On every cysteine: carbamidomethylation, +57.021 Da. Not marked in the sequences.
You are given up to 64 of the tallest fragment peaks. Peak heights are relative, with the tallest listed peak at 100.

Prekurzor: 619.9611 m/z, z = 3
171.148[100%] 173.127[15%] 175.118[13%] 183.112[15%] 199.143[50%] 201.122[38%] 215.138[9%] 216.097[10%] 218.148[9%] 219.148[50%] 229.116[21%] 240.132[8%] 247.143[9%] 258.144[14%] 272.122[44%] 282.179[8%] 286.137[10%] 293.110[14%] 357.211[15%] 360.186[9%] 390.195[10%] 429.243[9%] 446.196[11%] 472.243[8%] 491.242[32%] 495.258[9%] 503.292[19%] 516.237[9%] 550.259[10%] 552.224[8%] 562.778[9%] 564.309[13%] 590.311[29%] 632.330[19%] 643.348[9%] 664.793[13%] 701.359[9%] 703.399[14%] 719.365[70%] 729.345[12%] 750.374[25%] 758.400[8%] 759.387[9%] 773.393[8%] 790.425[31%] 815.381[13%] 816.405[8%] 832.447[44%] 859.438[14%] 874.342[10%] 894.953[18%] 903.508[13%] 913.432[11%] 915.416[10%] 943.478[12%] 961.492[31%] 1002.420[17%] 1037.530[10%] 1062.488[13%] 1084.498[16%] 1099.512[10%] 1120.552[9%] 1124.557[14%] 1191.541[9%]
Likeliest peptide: LDVTTHEFGESFYNAK 0.90
Modifications: none
Molecular formula: C84H120N20O28
Theoretical neutral mass: 1856.8581 Da
Mass error: +1.8 ppm
Cleavages seen: 9 of 15
Source protein: arginine--tRNA ligase (PHATRDRAFT_bd552, B7S469)
Residues: 234-249
Protein's organism: Phaeodactylum tricornutum
Observed mass: 1856.861 Da
Order not shown by the fragments: L1-D2, V3-T4, G9-E10, S11-F12, Y13-N14, A15-K16
Peak labels: 201.122 [a2], 229.116 [b2], 815.381 [y14²⁺], 1062.488 [y9], 664.793 [y11²⁺], 729.345 [y6], 915.416 [y8], 429.243 [b4], 1191.541 [y10], 218.148 [y2], 495.258 [y4]

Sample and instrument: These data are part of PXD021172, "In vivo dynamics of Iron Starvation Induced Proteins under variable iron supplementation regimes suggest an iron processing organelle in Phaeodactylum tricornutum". Organism of origin: Phaeodactylum tricornutum. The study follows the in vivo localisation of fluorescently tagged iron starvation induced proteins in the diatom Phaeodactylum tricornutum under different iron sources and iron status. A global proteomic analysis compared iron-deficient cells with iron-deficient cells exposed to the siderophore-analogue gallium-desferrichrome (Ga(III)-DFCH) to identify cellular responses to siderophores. Experimental condition: material: cells. Proteins were digested with trypsin. Mass spectrometer: Q Exactive Plus.